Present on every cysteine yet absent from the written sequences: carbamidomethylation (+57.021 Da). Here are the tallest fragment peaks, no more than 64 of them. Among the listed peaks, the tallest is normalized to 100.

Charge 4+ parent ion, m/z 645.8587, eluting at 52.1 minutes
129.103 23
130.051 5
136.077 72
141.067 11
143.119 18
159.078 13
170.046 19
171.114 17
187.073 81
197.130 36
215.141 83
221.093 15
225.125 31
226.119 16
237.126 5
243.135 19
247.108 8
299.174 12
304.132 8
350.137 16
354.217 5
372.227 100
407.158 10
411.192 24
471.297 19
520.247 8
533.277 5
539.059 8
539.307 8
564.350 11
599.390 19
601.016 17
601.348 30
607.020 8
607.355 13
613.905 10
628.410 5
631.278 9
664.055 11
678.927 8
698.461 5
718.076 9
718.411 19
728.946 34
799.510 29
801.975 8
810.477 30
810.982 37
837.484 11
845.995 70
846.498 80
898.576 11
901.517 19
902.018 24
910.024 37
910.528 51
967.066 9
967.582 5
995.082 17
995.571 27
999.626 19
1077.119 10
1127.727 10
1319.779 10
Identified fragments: 372.227 [y3 +PQK] | 471.297 [y4 +V] | 599.390 [y5 +K] | 698.461 [y6 +V] | 799.510 [y7 +T] | 898.576 [y8 +V] | 999.626 [y9 +T] | 1127.727 [y10 +K] | 613.905 [y11 2+ +V] | 728.946 [y13 2+ +TE] | 810.477 [y14 2+ +Y] | 845.995 [y15 2+ +A] | 910.024 [y16 2+ +Q] | 607.020 [y16 3+] | 995.082 [y18 2+ +GL] | 718.076 [y19 3+ +Y] | 243.135 [b2 +EL] | 129.103 [y1-H2O] | 354.217 [y3-H2O] | 837.484 [y15-NH3 2+] | 901.517 [y16-NH3 2+] | 225.125 [b2-H2O] | 411.192 [b4-H2O] | 631.278 [b6-H2O] | 215.141 [a2] | 143.119 [LG-CO internal] | 159.078 [GE-CO internal] | 171.114 [LG internal] | 187.073 [GE internal] | 197.130 [VP internal] | 221.093 [YG internal] | 226.119 [PQ internal] | 299.174 [GLQ internal] | 350.137 [GEY internal] | 407.158 [GEYG internal] | 136.077 [Imm-Y] | 607.355 [y16 3+ isotope] | 718.411 [y19 3+ isotope] | 810.982 [y14 2+ isotope] | 846.498 [y15 2+ isotope] | 902.018 [y16-NH3 2+ isotope] | 910.528 [y16 2+ isotope]
Likeliest peptide: ELGEYGLQAYTEVKTVTVKVPQK (confident)
PTMs: none
Mass error: +8.1 ppm
Cleavages seen: 16 of 22
Protein: Aldehyde dehydrogenase, mitochondrial (ALDH2, P05091)
Observed mass: 2579.406 Da
Residues the ladder does not order: E1-L2, G3-E4, G6-L7, T11-E12, P21-K23

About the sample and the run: Source organism: Homo sapiens. Digest: trypsin. Note that fragmentation was by HCD.